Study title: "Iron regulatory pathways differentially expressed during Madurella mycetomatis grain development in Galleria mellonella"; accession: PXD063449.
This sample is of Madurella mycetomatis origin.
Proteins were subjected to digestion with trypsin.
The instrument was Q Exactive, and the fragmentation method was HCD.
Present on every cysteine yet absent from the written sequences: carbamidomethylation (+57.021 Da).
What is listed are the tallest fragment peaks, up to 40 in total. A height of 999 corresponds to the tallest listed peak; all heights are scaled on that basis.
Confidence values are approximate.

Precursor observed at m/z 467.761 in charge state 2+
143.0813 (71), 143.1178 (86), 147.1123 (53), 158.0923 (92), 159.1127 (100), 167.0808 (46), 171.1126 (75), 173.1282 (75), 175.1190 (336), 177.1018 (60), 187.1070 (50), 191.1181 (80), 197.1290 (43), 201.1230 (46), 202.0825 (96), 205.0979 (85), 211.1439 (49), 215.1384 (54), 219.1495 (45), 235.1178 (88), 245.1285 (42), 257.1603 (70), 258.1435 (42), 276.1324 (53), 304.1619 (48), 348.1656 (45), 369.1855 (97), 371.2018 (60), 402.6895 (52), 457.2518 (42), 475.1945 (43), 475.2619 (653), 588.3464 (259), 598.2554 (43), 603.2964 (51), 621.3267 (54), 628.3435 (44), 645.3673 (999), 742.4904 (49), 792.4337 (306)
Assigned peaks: 175.1190: y1 +R; 475.2619: y4 +SNV; 588.3464: y5 +I; 645.3673: y6 +G; 792.4337: y7 +F; 143.0813: b2 +AA; 158.0923: y1-NH3; 257.1603: y2-NH3; 371.2018: y3-NH3; 457.2518: y4-H2O; 628.3435: y6-NH3; 143.1178: internal-GI-CO; 171.1126: internal-GI; 173.1282: internal-IS-CO; 177.1018: internal-FG-CO; 201.1230: internal-IS; 202.0825: internal-SN; 205.0979: internal-FG; 258.1435: internal-GIS; 276.1324: internal-AFG
Top hit: AAFGISNVR
Probability correct: 90%
Mods: none | Molecular formula: C41H67N13O12 | Calculated mass: 933.5032 Da | Share of listed intensity explained: 76% | Organism: Madurella mycetomatis | Precursor neutral mass: 933.507 Da | Stretches of unproven order: S6-V8